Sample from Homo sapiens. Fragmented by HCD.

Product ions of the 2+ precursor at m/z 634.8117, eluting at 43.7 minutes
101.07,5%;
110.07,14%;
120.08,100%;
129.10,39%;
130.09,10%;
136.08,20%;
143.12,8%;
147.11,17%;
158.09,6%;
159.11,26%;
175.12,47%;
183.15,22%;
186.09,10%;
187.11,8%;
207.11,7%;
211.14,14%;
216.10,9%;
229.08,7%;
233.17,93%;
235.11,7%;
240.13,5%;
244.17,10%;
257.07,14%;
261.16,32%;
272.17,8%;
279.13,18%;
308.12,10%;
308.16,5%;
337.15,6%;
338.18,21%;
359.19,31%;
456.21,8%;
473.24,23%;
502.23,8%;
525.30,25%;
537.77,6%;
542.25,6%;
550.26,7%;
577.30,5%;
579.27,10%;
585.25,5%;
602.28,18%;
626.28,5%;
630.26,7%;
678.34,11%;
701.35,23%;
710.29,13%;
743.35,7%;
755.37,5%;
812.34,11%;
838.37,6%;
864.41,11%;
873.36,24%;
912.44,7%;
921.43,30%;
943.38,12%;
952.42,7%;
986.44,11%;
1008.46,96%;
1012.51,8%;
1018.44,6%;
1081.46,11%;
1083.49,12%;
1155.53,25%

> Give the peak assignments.
m/z 120.08: imm(F)
m/z 129.10: y_1-H2O
m/z 130.09: y_1-NH3
m/z 136.08: imm(Y)
m/z 147.11: y_1
m/z 207.11: FS-CO internal
m/z 233.17: a_2
m/z 235.11: FS internal
m/z 261.16: b_2
m/z 308.12: SGY internal
m/z 359.19: y_3
m/z 456.21: y_4-NH3
m/z 473.24: y_4
m/z 550.26: b_5-H2O
m/z 585.25: y_5-NH3
m/z 602.28: y_5
m/z 701.35: y_6
m/z 864.41: y_7
m/z 921.43: y_8
m/z 1008.46: y_9
m/z 1155.53: y_10

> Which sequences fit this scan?
#1 IFSGYVENPDK	99%